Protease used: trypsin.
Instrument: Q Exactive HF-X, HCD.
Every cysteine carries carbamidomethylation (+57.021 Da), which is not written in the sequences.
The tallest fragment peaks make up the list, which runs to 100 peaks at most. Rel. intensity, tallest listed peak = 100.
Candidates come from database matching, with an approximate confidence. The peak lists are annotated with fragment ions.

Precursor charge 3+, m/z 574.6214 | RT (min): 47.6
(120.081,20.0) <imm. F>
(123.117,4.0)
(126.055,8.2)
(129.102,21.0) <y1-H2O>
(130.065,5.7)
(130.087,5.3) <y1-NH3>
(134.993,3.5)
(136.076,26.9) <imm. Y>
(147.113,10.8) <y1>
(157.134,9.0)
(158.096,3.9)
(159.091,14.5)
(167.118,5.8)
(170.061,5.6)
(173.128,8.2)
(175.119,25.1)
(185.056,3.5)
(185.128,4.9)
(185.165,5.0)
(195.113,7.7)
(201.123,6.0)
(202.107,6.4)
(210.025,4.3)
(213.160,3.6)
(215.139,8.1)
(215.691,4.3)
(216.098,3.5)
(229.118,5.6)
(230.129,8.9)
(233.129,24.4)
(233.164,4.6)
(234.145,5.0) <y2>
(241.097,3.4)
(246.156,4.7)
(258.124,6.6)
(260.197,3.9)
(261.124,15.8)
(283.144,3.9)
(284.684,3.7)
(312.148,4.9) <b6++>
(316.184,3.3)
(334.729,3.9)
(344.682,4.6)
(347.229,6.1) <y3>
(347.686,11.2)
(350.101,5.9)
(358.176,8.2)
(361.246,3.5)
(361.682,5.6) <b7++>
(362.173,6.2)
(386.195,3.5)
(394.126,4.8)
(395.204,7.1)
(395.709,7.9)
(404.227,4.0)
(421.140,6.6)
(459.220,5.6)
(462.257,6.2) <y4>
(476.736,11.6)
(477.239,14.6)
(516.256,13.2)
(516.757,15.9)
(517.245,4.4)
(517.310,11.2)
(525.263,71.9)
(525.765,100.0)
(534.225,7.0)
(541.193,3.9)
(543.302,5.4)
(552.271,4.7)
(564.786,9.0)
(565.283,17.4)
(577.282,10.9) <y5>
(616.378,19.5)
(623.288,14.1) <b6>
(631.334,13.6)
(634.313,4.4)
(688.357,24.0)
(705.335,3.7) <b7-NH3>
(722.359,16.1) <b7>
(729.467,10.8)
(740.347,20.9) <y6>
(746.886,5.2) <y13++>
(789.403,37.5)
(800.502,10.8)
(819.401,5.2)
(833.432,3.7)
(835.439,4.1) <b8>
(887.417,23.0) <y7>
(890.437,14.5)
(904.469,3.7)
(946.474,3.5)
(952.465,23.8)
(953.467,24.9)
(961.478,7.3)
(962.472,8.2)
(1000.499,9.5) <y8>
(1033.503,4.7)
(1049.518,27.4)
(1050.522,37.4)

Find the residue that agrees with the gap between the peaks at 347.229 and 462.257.
The match is aspartate (D): gap 115.028, residue mass 115.027.

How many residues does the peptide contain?
It contains 15 residues.

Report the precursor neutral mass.
1720.842 Da, found by subtracting 1.00728 from the m/z and multiplying the difference by 3.

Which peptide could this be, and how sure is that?
DNGKHAVIFYDDLSK
Est. probability: 0.99

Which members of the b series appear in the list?
b6, b7 and b8.

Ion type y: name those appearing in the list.
y1, y2, y3, y4, y5, y6, y7, y8 and y13.

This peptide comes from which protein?
ATP synthase subunit alpha (Esi_0026_0111, D8LJM3), residues 269 to 283.